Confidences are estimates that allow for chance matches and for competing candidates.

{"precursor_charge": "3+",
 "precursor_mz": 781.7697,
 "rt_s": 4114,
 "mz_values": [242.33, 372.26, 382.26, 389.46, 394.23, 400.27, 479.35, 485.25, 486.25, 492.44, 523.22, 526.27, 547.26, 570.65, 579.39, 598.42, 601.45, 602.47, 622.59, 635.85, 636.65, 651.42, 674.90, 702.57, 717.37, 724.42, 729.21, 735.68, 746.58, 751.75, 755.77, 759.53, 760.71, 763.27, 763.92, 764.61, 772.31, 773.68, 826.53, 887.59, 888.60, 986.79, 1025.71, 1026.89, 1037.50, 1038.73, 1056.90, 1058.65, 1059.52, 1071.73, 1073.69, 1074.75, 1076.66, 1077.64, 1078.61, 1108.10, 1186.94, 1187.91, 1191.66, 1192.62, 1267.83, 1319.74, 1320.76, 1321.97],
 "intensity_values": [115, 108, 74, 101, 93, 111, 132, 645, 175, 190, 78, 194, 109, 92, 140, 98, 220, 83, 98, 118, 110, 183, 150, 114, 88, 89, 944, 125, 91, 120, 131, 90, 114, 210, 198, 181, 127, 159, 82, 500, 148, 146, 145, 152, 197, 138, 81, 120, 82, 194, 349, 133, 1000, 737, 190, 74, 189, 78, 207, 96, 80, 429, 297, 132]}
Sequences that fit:
  KVAGM[+15.9949]AKPNMIISVNGDLVTIR	0.90
  KVAGMAKPNM[+15.9949]IISVNGDLVTIR	0.05
Too few site-determining ions to place the modification firmly.
PTMs: oxidation on M5; Calculated monoisotopic mass: 2342.2814 Da; Error: +2.5 ppm; Intensity explained: 35%; Backbone bonds with an ion: 11 of 21; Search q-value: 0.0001; Protein's organism: Mus musculus; Precursor neutral mass: 2342.287 Da
Fragment annotation, assuming the first: 372.26 (y3-NH3+), 389.46 (y3+), 400.27 (b8++), 485.25 (b5-H2O+), 486.25 (b5-H2O+ isotope), 523.22 (b10++), 579.39 (b11++), 601.45 (y5+), 602.47 (y5+ isotope), 635.85 (b12++), 702.57 (b7+), 729.21 (b14++), 887.59 (y8+), 888.60 (y8+ isotope), 986.79 (y9+), 1058.65 (y20++), 1073.69 (y10+), 1074.75 (y10+ isotope), 1108.10 (y21++)

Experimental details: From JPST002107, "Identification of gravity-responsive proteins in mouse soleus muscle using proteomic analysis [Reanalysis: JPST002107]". The sample under study is from Mus musculus. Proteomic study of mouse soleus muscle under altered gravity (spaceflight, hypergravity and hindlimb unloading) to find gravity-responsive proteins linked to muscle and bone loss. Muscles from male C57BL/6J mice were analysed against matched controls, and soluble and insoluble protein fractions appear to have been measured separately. Recorded for this sample: strain: C57BL/6J; material: soleus muscle; treatment: spaceflight. Enzymatic digestion was performed using trypsin. Recorded on LTQ Orbitrap Elite. Expect fragment mass errors of up to 0.5 m/z.